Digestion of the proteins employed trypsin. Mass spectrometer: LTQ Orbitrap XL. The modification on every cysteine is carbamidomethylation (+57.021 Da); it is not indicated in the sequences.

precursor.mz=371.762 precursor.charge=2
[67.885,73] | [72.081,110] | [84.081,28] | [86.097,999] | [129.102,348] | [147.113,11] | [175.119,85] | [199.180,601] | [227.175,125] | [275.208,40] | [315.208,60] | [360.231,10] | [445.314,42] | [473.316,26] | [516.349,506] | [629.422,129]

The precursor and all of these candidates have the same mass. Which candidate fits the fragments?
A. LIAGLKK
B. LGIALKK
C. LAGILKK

A
Looking at matched b and y ions, we get 5 for A, 3 for B and 3 for C.

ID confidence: high, 99%
Fragment ions: 86.10 is L/I immonium, 199.18 is a2, 516.35 is y5, 129.10 is y1-18, 227.18 is b2, 445.31 is y4, 275.21 is y2, 84.08 is K-17 immonium, 147.11 is y1